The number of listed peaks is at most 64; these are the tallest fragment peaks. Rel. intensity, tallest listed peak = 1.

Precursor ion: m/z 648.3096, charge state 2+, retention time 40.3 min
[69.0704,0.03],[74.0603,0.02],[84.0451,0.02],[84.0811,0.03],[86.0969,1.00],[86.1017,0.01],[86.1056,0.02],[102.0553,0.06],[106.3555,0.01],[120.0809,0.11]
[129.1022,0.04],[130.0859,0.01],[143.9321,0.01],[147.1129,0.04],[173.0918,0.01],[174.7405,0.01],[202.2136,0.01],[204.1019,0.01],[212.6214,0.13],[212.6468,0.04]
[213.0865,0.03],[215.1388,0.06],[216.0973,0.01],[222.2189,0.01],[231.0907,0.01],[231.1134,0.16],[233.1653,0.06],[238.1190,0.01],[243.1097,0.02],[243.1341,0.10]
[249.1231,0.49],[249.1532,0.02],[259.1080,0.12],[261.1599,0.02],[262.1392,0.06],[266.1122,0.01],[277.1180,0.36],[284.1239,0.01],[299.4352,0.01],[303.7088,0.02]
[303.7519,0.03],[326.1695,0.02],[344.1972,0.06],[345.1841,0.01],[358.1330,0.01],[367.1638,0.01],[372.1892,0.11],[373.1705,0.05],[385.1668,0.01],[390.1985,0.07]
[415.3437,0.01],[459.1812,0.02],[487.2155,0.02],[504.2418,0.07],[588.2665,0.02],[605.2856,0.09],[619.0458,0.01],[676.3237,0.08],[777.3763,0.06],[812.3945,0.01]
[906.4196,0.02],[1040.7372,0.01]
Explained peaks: y1 147.1129, y2 262.1392, y4 504.2418, y5 605.2856, y6 676.3237, y7 777.3763, b2 277.1180, b3 390.1985, b8 906.4196, y1-H2O 129.1022, y1-NH3 130.0859, y3-NH3 373.1705, y4-NH3 487.2155, y5-NH3 588.2665, b2-H2O 259.1080, b3-H2O 372.1892, a1 102.0553, a2 249.1231, int TA 173.0918, int IE-CO 215.1388, int TN 216.0973, int FI-CO 233.1653, int NQ 243.1097, int IE 243.1341, int FI 261.1599, int NQD 358.1330, int TNQD 459.1812, Imm-T 74.0603, Imm-E-H2O 84.0451, Imm-K-NH3 84.0811, Imm-L/I 86.0969, Imm-F 120.0809
First choice: EFIETATNQDK - 0.99
Error: +0.4 ppm; Intensity explained: 80%; Bonds covered: 9 of 10; Stretches of unproven order: E1-F2

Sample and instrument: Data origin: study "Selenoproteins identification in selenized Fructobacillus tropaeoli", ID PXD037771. The sample is from Fructobacillus tropaeoli. Proteins were subjected to digestion with trypsin. Measured on Q Exactive HF (HCD).